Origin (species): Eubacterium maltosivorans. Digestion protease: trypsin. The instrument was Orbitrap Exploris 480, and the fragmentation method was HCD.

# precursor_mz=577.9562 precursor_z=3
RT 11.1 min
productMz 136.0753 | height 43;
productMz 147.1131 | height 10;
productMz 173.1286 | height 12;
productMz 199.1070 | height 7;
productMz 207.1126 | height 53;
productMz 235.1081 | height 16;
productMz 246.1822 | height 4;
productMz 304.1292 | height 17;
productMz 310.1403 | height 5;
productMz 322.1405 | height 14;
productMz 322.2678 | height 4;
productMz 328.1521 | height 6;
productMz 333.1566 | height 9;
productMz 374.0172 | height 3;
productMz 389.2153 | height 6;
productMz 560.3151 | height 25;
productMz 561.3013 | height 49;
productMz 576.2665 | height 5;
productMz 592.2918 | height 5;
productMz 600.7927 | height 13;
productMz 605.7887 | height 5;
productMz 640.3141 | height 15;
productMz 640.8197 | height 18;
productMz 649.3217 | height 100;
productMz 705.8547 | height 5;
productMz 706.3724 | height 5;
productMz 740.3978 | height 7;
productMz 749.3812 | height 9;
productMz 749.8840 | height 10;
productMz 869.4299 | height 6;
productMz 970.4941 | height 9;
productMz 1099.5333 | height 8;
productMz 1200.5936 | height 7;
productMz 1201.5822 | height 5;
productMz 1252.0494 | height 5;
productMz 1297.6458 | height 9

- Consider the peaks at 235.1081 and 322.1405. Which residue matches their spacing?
  Peak-to-peak difference 87.0324; matches serine (S), residue mass 87.0320.

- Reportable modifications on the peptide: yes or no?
  None to report.

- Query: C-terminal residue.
  Lysine, K.

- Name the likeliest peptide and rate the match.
  1) AYSLPTETEEQKAHK (confidence 99%)

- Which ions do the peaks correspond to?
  [(136.0753, "imm Y"), (147.1131, "y1"), (199.1070, "int. PT"), (207.1126, "a2"), (235.1081, "b2"), (304.1292, "b3-H2O"), (310.1403, "int. PTE-H2O"), (322.1405, "b3"), (328.1521, "int. PTE"), (592.2918, "y10-NH3++"), (600.7927, "y10++"), (640.3141, "y11-H2O++"), (640.8197, "y11-NH3++"), (649.3217, "y11++"), (705.8547, "y12++"), (740.3978, "y6"), (749.3812, "y13++"), (749.8840, "y13++ 13C"), (970.4941, "y8"), (1099.5333, "y9"), (1200.5936, "y10"), (1297.6458, "y11")]

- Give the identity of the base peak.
  The m/z 649.3217 peak is y11++, meaning the last 11 residues (PTETEEQKAHK), charge 2+.

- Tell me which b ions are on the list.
  b2 and b3.

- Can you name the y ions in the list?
  y1, y6, y8, y9, y10, y11, y12 and y13.

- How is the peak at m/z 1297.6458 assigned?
  The peak at m/z 1297.6458 is y11: the last 11 residues (PTETEEQKAHK), charge 1+.